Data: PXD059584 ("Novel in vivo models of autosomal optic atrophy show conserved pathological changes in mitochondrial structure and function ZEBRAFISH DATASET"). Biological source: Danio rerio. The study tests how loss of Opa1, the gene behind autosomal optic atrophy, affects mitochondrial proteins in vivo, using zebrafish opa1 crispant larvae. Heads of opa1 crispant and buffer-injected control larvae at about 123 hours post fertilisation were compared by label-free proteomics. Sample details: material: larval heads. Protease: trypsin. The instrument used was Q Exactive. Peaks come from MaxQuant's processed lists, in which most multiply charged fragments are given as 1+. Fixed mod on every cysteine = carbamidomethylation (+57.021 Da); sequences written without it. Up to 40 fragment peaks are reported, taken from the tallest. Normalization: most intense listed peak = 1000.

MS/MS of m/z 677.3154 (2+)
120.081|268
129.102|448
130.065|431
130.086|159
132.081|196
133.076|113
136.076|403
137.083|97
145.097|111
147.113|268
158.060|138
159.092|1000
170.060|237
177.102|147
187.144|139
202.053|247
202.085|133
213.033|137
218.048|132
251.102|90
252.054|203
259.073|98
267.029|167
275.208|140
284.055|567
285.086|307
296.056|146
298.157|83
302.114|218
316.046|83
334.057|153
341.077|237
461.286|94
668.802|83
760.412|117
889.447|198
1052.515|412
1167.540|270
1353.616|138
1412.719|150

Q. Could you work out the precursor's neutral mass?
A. 1352.616 Da, calculated as (m/z − 1.00728) × 2.

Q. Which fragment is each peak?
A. y1-H2O 129.102; y1-NH3 130.086; imm. Y 136.076; y1 147.113; imm. W 159.092; y2 275.208; b2 302.114; y3 461.286; precursor-NH3++ 668.802; y6 760.412; y7 889.447; y8 1052.515; y9 1167.540; precursor 1353.616

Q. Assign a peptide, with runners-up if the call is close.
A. WDYENNAWKK, secure

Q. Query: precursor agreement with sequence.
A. With a calculated m/z of 677.3148, the error comes to +1.0 ppm.